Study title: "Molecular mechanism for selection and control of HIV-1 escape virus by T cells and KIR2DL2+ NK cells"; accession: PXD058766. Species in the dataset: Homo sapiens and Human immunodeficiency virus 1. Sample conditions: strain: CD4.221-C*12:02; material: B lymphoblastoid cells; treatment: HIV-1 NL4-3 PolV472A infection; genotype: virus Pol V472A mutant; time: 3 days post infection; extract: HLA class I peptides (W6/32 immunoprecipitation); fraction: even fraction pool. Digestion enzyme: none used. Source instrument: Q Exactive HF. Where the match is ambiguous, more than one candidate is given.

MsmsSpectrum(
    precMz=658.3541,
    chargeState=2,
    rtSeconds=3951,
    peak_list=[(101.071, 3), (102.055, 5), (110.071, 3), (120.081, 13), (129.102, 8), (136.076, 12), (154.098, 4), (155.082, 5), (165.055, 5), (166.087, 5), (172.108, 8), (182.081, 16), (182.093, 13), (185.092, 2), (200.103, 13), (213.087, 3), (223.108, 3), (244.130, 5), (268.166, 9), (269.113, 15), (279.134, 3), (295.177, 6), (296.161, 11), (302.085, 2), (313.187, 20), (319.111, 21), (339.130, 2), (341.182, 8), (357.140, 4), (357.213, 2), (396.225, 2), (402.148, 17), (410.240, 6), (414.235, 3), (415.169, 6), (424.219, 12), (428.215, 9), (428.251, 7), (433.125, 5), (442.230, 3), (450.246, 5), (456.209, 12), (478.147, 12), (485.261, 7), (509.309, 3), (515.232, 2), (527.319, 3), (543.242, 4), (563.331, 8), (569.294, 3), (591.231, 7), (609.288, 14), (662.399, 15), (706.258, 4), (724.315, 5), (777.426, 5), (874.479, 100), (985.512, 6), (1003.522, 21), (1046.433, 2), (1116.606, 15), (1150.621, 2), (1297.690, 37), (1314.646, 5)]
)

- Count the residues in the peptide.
  Number of residues: 11.

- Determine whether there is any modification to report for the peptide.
  None to report.

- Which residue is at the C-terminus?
  F = phenylalanine.

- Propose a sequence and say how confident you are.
  QAIEPDVLRQF (99%)

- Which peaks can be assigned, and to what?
  101.07 a1; 102.06 imm E; 120.08 imm F; 166.09 y1; 172.11 a2; 182.09 b2-H2O; 185.09 internal PD-CO; 200.10 b2; 213.09 internal PD; 295.18 b3-H2O; 296.16 b3-NH3; 313.19 b3; 414.24 a4; 424.22 b4-H2O; 442.23 b4; 450.25 y3; 563.33 y4; 662.40 y5; 777.43 y6; 874.48 y7; 985.51 y8-H2O; 1003.52 y8; 1116.61 y9; 1150.62 b10

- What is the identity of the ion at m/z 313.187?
  The signal at m/z 313.187 is annotated b3: the first 3 residues (QAI), charge 1+.

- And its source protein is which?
  WD repeat- and FYVE domain-containing protein 4 (WDFY4, Q6ZS81, Homo sapiens), residues 915 to 925.

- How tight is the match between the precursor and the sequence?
  With a calculated m/z of 658.3539, the error comes to +0.3 ppm.

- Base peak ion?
  Peak m/z 874.479 -> y7: the last 7 residues (PDVLRQF), charge 1+.